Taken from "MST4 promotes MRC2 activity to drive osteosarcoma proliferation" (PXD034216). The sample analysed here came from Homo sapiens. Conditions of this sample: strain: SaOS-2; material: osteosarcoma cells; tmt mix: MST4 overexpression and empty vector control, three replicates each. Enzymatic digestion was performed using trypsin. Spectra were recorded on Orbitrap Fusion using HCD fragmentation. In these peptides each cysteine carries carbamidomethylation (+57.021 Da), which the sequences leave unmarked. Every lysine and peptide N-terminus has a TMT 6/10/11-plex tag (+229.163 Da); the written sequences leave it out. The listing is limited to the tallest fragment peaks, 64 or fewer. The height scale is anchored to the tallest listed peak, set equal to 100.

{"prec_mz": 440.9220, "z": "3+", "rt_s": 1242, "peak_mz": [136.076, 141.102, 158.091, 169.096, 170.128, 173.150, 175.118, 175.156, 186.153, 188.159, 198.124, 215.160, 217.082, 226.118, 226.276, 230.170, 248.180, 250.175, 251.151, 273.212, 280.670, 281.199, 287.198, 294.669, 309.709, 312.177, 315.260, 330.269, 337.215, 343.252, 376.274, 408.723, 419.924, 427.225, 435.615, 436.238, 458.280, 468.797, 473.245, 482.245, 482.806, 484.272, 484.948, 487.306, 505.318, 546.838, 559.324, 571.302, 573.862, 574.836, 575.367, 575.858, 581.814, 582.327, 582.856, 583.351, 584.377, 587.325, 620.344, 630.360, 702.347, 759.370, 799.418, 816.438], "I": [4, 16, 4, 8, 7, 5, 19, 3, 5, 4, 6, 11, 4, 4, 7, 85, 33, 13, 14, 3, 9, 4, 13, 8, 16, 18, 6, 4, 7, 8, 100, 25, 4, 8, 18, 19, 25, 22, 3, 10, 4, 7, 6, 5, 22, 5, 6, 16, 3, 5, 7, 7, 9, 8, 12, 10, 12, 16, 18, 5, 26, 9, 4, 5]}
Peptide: RDSIDEK (confidence 99%)
Chemical formula: C50[13C]8H99N13[15N]2O19 | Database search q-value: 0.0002 | Observed mass: 1319.744 Da | Residues the ladder does not order: R1-D2
Peak assignments:
  230.170 intact tag
  251.151 b2^2+
  294.669 b3^2+
  376.274 y1
  408.723 b5^2+
  473.245 b6^2+
  484.272 b2-17
  487.306 y2-18
  505.318 y2
  571.302 b3-17
  620.344 y3
  799.418 b5-17
  816.438 b5